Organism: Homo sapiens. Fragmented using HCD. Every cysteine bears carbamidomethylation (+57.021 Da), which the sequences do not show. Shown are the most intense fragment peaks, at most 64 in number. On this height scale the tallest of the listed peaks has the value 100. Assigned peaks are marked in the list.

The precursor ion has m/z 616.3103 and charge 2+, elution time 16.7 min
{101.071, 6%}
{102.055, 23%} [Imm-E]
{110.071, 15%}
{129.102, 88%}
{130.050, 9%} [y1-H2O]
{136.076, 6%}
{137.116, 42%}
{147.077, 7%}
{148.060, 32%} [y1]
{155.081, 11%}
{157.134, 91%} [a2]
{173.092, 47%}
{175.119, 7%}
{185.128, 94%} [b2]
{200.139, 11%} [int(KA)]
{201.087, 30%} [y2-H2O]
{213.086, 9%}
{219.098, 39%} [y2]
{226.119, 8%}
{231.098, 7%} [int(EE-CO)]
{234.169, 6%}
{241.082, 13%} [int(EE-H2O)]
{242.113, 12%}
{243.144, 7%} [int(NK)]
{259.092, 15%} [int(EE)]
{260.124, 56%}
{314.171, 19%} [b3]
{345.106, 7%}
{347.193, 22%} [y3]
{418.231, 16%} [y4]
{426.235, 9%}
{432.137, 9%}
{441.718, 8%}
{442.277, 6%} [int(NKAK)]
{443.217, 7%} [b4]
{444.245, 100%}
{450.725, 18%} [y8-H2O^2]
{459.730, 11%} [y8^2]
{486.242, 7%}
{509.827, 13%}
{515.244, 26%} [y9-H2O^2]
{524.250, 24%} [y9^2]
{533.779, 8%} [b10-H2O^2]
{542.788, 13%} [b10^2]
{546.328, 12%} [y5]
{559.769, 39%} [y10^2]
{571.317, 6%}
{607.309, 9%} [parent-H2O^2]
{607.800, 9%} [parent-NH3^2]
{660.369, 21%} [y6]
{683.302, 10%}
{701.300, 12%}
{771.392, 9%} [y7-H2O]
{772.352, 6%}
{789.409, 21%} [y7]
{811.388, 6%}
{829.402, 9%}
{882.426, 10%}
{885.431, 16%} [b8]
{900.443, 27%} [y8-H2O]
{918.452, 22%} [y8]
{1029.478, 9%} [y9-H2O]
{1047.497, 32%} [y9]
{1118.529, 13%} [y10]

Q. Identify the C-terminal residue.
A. Glutamate (E).

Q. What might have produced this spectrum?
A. LAEEENKAKAE, high

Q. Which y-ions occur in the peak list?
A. y1, y2, y3, y4, y5, y6, y7, y8, y9 and y10.

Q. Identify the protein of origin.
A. Peptidyl-prolyl cis-trans isomerase FKBP4 (FKBP4, Q02790), residues 418 to 428.